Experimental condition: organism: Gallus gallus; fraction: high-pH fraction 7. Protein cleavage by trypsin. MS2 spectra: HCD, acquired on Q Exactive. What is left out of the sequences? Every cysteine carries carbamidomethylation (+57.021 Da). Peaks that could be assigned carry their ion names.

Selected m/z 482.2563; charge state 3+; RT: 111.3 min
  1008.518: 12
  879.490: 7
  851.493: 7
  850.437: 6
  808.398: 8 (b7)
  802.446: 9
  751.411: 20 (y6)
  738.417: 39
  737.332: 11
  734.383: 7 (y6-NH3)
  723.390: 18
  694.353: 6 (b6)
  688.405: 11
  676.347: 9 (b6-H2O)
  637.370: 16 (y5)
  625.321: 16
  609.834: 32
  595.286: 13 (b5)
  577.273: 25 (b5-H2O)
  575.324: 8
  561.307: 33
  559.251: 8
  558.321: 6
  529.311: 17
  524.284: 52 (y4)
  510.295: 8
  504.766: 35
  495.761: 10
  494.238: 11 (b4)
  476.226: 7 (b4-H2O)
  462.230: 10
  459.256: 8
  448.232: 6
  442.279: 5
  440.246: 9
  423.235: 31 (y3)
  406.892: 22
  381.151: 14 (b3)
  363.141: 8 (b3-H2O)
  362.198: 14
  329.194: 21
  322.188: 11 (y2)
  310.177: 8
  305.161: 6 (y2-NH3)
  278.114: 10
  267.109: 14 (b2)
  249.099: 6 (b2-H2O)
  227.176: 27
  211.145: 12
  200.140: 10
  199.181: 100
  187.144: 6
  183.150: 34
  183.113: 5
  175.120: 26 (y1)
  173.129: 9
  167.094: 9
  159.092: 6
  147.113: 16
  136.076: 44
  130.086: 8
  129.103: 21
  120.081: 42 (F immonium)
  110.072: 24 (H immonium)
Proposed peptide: EHNLTVNLTTFR (0.99)
PTMs: none; Formula: C63H101N19O20; Precursor mass error: +0.0 ppm; Intensity explained: 33%; Order not fixed by the main ion series: E1-H2